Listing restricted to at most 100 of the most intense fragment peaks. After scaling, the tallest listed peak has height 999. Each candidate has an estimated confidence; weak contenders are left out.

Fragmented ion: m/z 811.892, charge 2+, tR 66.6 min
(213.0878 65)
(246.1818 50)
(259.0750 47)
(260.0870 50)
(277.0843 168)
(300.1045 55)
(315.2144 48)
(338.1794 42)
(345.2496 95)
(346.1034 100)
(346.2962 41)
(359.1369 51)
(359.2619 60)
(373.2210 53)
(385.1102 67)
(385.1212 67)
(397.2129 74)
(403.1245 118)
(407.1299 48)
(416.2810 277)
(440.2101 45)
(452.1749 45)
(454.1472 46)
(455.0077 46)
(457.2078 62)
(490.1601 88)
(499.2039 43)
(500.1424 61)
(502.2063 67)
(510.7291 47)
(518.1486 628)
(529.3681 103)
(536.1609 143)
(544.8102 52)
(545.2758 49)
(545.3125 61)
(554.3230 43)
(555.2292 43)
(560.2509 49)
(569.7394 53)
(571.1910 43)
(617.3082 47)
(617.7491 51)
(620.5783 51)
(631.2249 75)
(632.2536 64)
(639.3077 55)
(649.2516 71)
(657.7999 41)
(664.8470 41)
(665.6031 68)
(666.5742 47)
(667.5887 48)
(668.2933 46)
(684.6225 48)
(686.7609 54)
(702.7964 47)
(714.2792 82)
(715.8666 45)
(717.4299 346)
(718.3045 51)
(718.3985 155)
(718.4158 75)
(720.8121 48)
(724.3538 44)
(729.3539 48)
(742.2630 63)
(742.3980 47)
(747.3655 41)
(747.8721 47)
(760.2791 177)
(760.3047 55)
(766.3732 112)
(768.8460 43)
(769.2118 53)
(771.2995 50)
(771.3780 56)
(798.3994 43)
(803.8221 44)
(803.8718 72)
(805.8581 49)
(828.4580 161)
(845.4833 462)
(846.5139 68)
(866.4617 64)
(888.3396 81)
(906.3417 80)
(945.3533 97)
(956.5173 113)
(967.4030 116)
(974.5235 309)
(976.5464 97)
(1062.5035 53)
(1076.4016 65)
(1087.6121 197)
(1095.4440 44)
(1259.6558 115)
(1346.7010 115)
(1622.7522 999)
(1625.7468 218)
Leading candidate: EM[Oxidation]SGDLEQGMLAVVK
Estimated probability: 0.99
Theoretical neutral mass: 1621.7691 Da
Bonds covered: 11 of 14
Organism: Bos taurus
Stretches of unproven order: G4-D5, G9-M10, V14-K15
Labelled peaks: 213.0878 b2-CH4SO; 246.1818 y2; 259.0750 b2-H2O; 260.0870 int(SGD); 277.0843 b2; 345.2496 y3; 346.1034 b3-H2O; 403.1245 b4-H2O; 416.2810 y4; 518.1486 b5-H2O; 529.3681 y5; 536.1609 b5; 631.2249 b6-H2O; 649.2516 b6; 664.8470 y13-H2O++; 717.4299 y7; 747.3655 y14++; 747.8721 y14++ iso1; 760.2791 b7-H2O; 828.4580 y8-NH3; 845.4833 y8; 888.3396 b8-H2O; 906.3417 b8; 945.3533 b9-H2O; 956.5173 y9-H2O; 974.5235 y9; 1076.4016 b10-H2O; 1087.6121 y10; 1259.6558 y12; 1346.7010 y13

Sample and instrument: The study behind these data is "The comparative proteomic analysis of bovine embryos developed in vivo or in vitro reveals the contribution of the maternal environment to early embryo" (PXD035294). Source species: Bos taurus. Digested with trypsin. Data were collected on timsTOF.